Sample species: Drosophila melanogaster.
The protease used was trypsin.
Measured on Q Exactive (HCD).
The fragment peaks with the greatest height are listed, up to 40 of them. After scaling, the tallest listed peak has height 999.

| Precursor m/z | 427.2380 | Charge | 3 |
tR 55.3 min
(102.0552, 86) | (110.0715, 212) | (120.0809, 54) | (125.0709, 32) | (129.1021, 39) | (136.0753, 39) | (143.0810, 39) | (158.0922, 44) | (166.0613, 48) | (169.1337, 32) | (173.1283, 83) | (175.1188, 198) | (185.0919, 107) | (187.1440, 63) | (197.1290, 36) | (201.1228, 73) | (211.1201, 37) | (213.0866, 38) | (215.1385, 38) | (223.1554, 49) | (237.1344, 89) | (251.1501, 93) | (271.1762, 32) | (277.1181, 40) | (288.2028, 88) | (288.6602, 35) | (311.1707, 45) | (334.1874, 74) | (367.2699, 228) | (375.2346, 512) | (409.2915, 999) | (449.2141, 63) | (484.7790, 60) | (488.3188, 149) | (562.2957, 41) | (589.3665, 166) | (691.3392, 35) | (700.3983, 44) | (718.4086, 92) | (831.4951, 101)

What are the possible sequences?
DPVHLETLSIR, confident

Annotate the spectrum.
imm(E) = 102.0552 | imm(H) = 110.0715 | y1-NH3 = 158.0922 | internal-PV-CO = 169.1337 | internal-LS-CO = 173.1283 | y1 = 175.1188 | a2 = 185.0919 | internal-TL-CO = 187.1440 | internal-PV = 197.1290 | internal-LS = 201.1228 | b2 = 213.0866 | internal-TL = 215.1385 | internal-HL-CO = 223.1554 | internal-VH = 237.1344 | internal-HL = 251.1501 | y2-NH3 = 271.1762 | y2 = 288.2028 | internal-PVH = 334.1874 | y3 = 375.2346 | b4 = 449.2141 | y8++ = 484.7790 | y4 = 488.3188 | b5 = 562.2957 | y5 = 589.3665 | b6 = 691.3392 | y6-H2O = 700.3983 | y6 = 718.4086 | y7 = 831.4951

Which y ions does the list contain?
y1, y2, y3, y4, y5, y6, y7 and y8.

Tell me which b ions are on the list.
b2, b4, b5 and b6.